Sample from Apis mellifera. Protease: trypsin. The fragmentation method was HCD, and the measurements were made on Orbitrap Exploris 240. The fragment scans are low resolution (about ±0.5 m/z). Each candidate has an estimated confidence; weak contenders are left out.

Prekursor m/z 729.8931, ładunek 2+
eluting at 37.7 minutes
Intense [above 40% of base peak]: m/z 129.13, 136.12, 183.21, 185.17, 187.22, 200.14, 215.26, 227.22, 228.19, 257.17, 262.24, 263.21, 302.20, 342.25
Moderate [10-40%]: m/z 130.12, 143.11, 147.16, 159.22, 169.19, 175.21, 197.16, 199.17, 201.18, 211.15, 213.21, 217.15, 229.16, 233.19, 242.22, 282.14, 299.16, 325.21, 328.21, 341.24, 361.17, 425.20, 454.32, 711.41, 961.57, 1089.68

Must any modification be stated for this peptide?
No modifications to list.

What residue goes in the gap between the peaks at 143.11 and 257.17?
A residue mass of 114.04, that of asparagine (N), matches the observed gap of 114.06.

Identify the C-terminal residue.
K = lysine.

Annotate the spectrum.
147.16 y1 +K, 262.24 y2 +D, 361.17 y3 +V, 961.57 y9, 1089.68 y10 +Q, 143.11 b2 +AA, 257.17 b3 +N, 129.13 y1-H2O

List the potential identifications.
AANIQAEITSVVDK (confidence 0.99)